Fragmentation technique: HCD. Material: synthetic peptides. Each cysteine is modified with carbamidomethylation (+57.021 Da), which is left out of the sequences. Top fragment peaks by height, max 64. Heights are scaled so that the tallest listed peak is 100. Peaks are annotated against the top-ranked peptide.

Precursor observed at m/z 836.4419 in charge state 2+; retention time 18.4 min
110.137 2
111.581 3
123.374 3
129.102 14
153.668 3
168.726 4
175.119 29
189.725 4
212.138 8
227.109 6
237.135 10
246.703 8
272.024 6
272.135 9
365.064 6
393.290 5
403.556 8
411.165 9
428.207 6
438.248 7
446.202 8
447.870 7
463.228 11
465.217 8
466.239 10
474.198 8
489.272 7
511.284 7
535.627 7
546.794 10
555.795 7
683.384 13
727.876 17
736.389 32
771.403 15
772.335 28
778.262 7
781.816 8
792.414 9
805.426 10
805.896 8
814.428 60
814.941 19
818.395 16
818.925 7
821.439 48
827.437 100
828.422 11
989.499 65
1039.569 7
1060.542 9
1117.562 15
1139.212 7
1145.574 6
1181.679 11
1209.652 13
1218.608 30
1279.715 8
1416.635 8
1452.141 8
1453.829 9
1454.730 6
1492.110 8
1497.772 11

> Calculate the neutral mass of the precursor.
Using (m/z − 1.00728) × 2, the mass is 1670.869 Da.

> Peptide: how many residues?
It has 17 residues.

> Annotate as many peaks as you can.
y1 +R 175.119 | y4 +SSN 463.228 | y10 989.499 | y11 +A 1060.542 | y12 +G 1117.562 | y13 +T 1218.608 | y15++ +PR 736.389 | b7 683.384 | b11 1039.569 | b12++ +A 555.795 | b13 +V 1209.652 | b16 +SSN 1497.772 | y2-NH3 272.135 | y4-NH3 446.202 | y8-NH3 818.395 | y15-NH3 1454.730 | y15-NH3++ 727.876 | b11-H2O++ 511.284 | b12-H2O++ 546.794 | parent-H2O++ 827.437

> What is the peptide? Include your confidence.
1. LSPRTGAPGTTAVSSNR, probability 99%

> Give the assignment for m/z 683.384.
Ion b7 is the peak at m/z 683.384: the first 7 residues (LSPRTGA), charge 1+.

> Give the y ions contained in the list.
y1, y4, y10, y11, y12, y13 and y15.